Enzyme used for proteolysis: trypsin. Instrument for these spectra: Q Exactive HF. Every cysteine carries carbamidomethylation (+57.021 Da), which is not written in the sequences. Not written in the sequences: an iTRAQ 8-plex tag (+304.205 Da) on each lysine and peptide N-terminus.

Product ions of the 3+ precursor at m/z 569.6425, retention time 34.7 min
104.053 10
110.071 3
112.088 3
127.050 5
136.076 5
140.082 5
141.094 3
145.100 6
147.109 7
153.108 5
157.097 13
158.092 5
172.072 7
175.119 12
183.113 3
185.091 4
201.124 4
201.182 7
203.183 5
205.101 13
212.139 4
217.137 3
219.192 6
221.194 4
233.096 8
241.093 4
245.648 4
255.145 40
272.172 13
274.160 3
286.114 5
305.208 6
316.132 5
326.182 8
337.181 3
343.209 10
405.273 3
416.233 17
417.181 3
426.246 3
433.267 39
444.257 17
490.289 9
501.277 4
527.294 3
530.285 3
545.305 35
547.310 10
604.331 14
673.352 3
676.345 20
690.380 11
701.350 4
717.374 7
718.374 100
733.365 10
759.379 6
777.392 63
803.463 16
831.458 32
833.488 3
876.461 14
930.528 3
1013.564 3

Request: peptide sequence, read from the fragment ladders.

The precursor at m/z 569.6425, charge 3+, has a neutral mass of 1705.906 Da.

y ladder, read from the C-terminal end, beginning with water plus a proton (19.018):
y1 175.119: +156.101 = R
y2 272.172: +97.053 = P
y3 343.209: +71.037 = A
y4 444.257: +101.048 = T
y5 545.305: +101.048 = T
y6 676.345: +131.040 = M
y7 777.392: +101.047 = T
y8 876.461: +99.069 = V
MH+ minus the last y ion: 830.45 = a stretch that the mass alone does not identify

b-ion series, N-terminus onward, starting at 1.007 (a proton):
b1 433.267: +432.260 = Q with the terminal +304.21
b2 490.289: +57.022 = G
b3 547.310: +57.021 = G
b4 604.331: +57.021 = G
b5 718.374: +114.043 = N
b6 831.458: +113.084 = L/I
b7 930.528: +99.070 = V

The spectrum is assigned to QGGGNLVTMTTAPR, calculated mass 1705.909 Da. Telling L from I takes more than these masses.

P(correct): 99%
Peak labels:
104.05: imm(M)
112.09: imm(R-NH3)
158.09: y1-NH3
172.07: internal-GN
175.12: y1
183.11: internal-VT-H2O
201.12: internal-VT
205.10: internal-TM-CO
233.10: internal-TM
255.15: y2-NH3
272.17: y2
286.11: internal-GGGN
326.18: y3-NH3
343.21: y3
405.27: a1
426.25: y4-H2O
433.27: b1
444.26: y4
490.29: b2
527.29: y5-H2O
530.29: b3-NH3
545.31: y5
547.31: b3
604.33: b4
676.35: y6
690.38: a5
701.35: b5-NH3
718.37: b5
759.38: y7-H2O
777.39: y7
803.46: a6
831.46: b6
876.46: y8
930.53: b7
1013.56: b8-H2O